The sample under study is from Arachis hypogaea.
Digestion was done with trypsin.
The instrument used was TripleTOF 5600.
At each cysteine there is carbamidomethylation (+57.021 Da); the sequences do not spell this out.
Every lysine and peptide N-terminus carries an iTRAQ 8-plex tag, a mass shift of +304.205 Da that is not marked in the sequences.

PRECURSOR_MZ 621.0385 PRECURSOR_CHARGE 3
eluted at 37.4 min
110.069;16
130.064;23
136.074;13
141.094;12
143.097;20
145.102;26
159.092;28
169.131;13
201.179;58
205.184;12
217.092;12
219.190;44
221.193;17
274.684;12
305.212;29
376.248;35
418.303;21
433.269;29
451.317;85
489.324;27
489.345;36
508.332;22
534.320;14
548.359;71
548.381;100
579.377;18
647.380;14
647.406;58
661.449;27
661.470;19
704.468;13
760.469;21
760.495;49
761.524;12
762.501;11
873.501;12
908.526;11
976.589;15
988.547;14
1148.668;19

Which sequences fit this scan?
QITLFSATFPK
Confidence: 0.98

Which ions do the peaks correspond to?
548.381 → y2+
451.317 → y1+
647.406 → b3+
760.495 → b4+
305.212 → tag ion
433.269 → b1+
1148.668 → b8-H2O+
976.589 → b6-H2O+

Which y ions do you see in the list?
y1 and y2.

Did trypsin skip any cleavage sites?
It has none.

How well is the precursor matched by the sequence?
The m/z calculates to 621.0396, so the error is -1.8 ppm.